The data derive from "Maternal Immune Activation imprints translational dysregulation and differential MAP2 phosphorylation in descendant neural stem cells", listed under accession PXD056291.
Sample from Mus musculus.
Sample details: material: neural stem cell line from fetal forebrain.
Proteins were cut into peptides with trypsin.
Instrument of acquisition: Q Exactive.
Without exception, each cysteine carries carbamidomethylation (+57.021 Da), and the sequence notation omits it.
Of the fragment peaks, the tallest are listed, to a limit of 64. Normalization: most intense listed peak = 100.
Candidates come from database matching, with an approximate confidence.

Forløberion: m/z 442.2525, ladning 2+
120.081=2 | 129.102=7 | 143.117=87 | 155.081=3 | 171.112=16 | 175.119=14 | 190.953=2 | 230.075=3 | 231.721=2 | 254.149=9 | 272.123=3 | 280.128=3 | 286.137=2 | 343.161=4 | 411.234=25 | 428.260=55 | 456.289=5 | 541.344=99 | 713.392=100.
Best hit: AVDGGIPVR (0.65); AVDGIGPVR (0.25)
The peaks leave doubt about the order of one residue pair.
Fragment assignments (top candidate): a(2) at 143.117 | b(2) at 171.112 | y(1) at 175.119 | int DGG at 230.075 | int VDG at 272.123 | b(3) at 286.137 | b(4) at 343.161 | y(5) at 541.344 | y(7) at 713.392